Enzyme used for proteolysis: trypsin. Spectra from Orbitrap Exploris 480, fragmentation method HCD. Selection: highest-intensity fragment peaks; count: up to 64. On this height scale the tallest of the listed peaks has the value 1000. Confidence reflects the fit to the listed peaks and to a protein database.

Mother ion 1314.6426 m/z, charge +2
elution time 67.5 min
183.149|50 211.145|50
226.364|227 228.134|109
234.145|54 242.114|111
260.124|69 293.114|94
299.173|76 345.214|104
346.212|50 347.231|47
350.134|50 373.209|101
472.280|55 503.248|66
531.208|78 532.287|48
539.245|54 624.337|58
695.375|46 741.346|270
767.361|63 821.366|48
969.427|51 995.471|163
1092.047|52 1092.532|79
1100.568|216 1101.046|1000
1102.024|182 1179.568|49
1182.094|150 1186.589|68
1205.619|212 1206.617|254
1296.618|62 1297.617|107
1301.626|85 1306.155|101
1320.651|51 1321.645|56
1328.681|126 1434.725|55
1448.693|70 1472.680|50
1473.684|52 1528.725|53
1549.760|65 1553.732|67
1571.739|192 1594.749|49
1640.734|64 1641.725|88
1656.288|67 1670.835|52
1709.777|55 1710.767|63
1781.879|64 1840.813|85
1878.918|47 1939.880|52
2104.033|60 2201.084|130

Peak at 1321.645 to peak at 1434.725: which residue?
The gap is 113.080, which matches leucine or isoleucine (L/I), residue mass 113.084.

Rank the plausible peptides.
1) VQAEPPQTDIDLDPN(+0.98)ADLAYNSLK (0.85)

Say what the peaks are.
228.134 is b(2); 299.173 is b(3); 347.231 is y(3); 624.337 is y(5); 695.375 is y(6); 995.471 is y(18)-NH3²⁺; 1092.047 is y(20)-H2O²⁺; 1092.532 is y(10)-NH3; 1101.046 is y(20)²⁺; 1206.617 is y(11); 1306.155 is prec-NH3²⁺; 1321.645 is y(12); 1434.725 is y(13); 1549.760 is y(14); 1878.918 is y(17); 2104.033 is y(19); 2201.084 is y(20)

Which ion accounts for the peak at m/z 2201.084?
m/z: 2201.084 | Ion: y(20) | Description: the last 20 residues (PPQTDIDLDPNADLAYNSLK), charge 1+